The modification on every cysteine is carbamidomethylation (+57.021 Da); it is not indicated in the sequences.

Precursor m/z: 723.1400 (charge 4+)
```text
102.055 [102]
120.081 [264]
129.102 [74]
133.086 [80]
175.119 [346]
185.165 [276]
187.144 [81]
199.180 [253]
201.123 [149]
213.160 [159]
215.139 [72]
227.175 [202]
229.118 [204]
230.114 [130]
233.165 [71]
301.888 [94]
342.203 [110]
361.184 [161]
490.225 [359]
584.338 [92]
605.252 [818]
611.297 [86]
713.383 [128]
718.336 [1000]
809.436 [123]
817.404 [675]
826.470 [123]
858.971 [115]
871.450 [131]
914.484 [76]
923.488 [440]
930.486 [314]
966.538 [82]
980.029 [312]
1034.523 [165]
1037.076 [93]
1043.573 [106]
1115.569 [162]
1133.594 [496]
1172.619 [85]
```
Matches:
#1 LLDLEHQNAVKLDQVEILVLDEADR picked at isotope +1 (0.99)
Molecular formula: C126H210N34O43 | Cleavages seen: 14 of 24 | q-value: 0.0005
Fragment annotation:
ion	m/z
y1 +R	175.12
y3 +AD	361.18
y4 +E	490.23
y5 +D	605.25
y6 +L	718.34
y7 +V	817.40
y8 +L	930.49
y9 +I	1043.57
y10 +E	1172.62
b2 +LL	227.18
b3 +D	342.20
b9	1034.52
b10 +V	1133.59
b14^2	809.44
b15^2 +V	858.97
b16^2 +E	923.49
b17^2 +I	980.03
b16-H2O^2	914.48
a2	199.18
int LV-CO	185.17
int LD-CO	201.12
int LV	213.16
int LD	229.12
imm(E)	102.06

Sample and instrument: The protease here was trypsin. The mass spectrometer used for acquisition was Q Exactive HF.